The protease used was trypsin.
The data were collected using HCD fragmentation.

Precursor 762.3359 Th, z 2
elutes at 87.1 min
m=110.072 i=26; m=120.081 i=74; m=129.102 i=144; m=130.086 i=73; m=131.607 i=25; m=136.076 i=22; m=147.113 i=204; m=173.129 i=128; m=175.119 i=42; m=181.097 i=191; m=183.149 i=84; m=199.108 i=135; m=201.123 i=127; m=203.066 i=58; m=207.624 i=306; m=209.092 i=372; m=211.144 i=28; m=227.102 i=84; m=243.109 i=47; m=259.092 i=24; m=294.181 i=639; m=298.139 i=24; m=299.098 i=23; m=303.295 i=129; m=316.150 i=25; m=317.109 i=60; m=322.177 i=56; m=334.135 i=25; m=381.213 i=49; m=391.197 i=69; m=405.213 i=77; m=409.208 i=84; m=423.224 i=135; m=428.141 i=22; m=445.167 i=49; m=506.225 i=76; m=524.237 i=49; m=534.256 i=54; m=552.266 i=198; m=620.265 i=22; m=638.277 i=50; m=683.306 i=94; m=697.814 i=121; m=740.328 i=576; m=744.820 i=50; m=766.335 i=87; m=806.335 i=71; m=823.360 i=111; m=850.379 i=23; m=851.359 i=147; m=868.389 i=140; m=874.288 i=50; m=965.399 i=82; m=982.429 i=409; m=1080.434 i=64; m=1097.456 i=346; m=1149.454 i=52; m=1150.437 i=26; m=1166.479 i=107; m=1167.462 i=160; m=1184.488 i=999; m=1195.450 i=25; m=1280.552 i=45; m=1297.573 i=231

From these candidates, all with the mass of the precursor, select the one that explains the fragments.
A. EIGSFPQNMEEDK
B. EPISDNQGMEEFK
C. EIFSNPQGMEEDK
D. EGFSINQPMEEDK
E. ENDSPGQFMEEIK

B, that is, EPISDNQGMEEFK.

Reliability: 99%
Fragment matches: 120.08 (F immonium) | 129.10 (y(1)-H2O) | 130.09 (y(1)-NH3) | 147.11 (y(1)) | 173.13 (int. IS-CO) | 183.15 (int. PI-CO) | 199.11 (a(2)) | 201.12 (int. IS) | 203.07 (int. SD) | 209.09 (b(2)-H2O) | 211.14 (int. PI) | 227.10 (b(2)) | 243.11 (int. NQ) | 259.09 (int. EE) | 294.18 (y(2)) | 298.14 (int. ISD-H2O) | 299.10 (int. SDN-H2O) | 316.15 (int. ISD) | 317.11 (int. SDN) | 322.18 (b(3)-H2O) | 405.21 (y(3)-H2O) | 409.21 (b(4)-H2O) | 423.22 (y(3)) | 445.17 (int. SDNQ) | 524.24 (b(5)-H2O) | 534.26 (y(4)-H2O) | 552.27 (y(4)) | 638.28 (b(6)-H2O) | 683.31 (y(5)) | 697.81 (y(12)^2+) | 740.33 (y(6)) | 766.34 (b(7)-H2O) | 823.36 (b(8)-H2O) | 850.38 (y(7)-H2O) | 851.36 (y(7)-NH3) | 868.39 (y(7)) | 965.40 (y(8)-NH3) | 982.43 (y(8)) | 1080.43 (y(9)-NH3) | 1097.46 (y(9)) | 1166.48 (y(10)-H2O) | 1167.46 (y(10)-NH3) | 1184.49 (y(10)) | 1280.55 (y(11)-NH3) | 1297.57 (y(11))